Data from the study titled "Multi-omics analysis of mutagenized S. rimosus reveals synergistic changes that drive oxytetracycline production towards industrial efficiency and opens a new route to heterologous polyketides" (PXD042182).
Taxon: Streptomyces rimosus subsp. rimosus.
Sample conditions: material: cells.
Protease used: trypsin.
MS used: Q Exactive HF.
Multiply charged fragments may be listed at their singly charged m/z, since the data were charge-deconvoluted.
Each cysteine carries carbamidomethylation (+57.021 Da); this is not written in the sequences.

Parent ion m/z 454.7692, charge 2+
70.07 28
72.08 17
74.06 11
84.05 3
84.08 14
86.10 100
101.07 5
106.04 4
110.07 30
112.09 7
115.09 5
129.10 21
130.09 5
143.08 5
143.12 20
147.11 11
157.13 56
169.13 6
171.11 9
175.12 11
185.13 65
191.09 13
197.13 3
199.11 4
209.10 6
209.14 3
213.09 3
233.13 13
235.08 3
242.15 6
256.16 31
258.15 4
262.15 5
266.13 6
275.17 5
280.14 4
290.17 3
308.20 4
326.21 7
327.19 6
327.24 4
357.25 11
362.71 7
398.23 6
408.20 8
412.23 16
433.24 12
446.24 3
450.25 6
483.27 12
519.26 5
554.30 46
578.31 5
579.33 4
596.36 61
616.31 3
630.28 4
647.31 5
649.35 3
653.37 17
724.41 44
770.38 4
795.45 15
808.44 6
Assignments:
y1 +K: 147.11
y2 +Q: 275.17
y3 +H: 412.23
y4 +A: 483.27
y5 +A: 554.30
y6 +V: 653.37
y6(2+): 327.19
y7 +A: 724.41
y7(2+): 362.71
y8 +A: 795.45
y8(2+): 398.23
b2 +LA: 185.13
b3 +A: 256.16
y1-H2O: 129.10
y1-NH3: 130.09
y2-NH3: 258.15
a2: 157.13
int AA-CO: 115.09
int AA: 143.08
int AV-CO: 143.12
int AV: 171.11
int AH: 209.10
int AAV: 242.15
int HQ: 266.13
int AAH: 280.14
int AAHQ: 408.20
imm. V: 72.08
imm. Q-NH3: 84.05
imm. K-NH3: 84.08
imm. L/I: 86.10
imm. Q: 101.07
imm. H: 110.07
Candidates, best first: {"LAAVAAHQK": 0.99}
Modifications: none
Molecular formula: C40H69N13O11
Intensity explained: 69%
Cleavages seen: 8 of 8
Protein match: DNA-binding transcriptional repressor FabR (SRIMR7_22895, A0ABY3Z4W7)
Organism: Streptomyces rimosus
Order not shown by the fragments: none